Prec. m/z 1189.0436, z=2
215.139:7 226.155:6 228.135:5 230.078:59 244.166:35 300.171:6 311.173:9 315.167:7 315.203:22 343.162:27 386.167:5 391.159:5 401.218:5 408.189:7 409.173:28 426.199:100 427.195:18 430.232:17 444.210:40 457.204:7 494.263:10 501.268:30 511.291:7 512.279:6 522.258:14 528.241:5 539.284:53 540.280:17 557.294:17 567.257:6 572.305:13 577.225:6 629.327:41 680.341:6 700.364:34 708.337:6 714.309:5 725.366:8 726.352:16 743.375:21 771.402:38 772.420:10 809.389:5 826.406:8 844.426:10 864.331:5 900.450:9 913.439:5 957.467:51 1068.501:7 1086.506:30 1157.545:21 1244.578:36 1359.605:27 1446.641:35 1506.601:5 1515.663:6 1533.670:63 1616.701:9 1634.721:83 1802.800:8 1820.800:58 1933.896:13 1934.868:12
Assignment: DNLTLWTSSDSAEGEAAGAADAPK (prob. 99%)
Modified residues: none
Chemical formula: C99H153N27O41
Calculated monoisotopic mass: 2376.0717 Da
Explained intensity: 84%
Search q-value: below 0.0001
Protein: 14-3-3 domain-containing protein (FUG_LOCUS257635, A0A4E9ECY4)
Location: 245-268
Organism: Gibberella zeae
Neutral mass: 2376.073 Da
Order taken from the database: D1-N2, P23-K24
Assigned peaks: LT internal = 215.14 | y2-H2O = 226.16 | NL internal = 228.14 | b2 = 230.08 | y2 = 244.17 | LW internal = 300.17 | a3 = 315.17 | y3 = 315.20 | b3 = 343.16 | TLW internal = 401.22 | b4-H2O = 426.20 | y4 = 430.23 | b4 = 444.21 | y5 = 501.27 | b5-H2O = 539.28 | b5 = 557.29 | y6 = 572.31 | y7 = 629.33 | y8 = 700.36 | b6-H2O = 725.37 | b6-NH3 = 726.35 | b6 = 743.38 | y9 = 771.40 | b7-H2O = 826.41 | b7 = 844.43 | y10 = 900.45 | b8-H2O = 913.44 | y11 = 957.47 | y12-H2O = 1068.50 | y12 = 1086.51 | y13 = 1157.55 | y14 = 1244.58 | y15 = 1359.61 | y16 = 1446.64 | y17-H2O = 1515.66 | y17 = 1533.67 | y18-H2O = 1616.70 | y18 = 1634.72 | y19-H2O = 1802.80 | y19 = 1820.80 | y20 = 1933.90

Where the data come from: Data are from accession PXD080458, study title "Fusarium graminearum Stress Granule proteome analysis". Species sampled: Fusarium graminearum. The protease used was trypsin. Instrument | Q Exactive.